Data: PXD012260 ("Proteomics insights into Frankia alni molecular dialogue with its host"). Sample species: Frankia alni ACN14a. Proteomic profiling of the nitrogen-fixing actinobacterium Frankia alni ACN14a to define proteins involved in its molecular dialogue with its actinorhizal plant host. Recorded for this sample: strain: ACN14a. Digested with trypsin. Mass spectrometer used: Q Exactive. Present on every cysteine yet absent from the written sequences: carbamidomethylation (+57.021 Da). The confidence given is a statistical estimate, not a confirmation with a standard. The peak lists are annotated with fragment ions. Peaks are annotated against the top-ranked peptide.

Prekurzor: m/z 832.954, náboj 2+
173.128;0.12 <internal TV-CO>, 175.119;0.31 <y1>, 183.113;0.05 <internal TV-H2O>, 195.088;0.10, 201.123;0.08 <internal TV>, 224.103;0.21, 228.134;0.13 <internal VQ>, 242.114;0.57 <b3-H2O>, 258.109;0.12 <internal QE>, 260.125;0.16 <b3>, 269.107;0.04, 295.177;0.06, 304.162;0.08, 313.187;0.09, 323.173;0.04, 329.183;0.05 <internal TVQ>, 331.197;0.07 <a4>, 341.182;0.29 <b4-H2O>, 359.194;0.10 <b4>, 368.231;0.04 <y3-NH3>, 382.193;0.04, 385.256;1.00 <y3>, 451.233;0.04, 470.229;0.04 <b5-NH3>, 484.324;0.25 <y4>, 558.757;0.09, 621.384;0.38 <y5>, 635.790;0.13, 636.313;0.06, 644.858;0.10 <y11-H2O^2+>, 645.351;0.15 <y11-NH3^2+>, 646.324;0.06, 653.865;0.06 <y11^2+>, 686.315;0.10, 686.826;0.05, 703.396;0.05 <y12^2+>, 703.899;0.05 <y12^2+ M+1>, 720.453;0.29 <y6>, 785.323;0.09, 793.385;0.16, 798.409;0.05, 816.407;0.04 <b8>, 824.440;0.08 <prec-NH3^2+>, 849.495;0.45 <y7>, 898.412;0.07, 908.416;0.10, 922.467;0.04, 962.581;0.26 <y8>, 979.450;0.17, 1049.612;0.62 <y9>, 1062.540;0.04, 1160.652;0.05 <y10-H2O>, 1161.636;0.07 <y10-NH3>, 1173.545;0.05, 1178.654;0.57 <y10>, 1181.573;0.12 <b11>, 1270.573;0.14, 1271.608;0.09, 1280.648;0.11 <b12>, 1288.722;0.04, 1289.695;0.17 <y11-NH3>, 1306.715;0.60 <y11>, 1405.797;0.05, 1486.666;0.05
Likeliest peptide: ASTVQESIEVHVPIR
Reliability: firm, 99%
Chemical formula: C72H121N21O24
Calculated monoisotopic mass: 1663.8893 Da
Intensity explained: 76%
Bond coverage: 11 of 14
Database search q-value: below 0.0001
Taxon: Frankia alni
Order taken from the database: A1-T3, P13-I14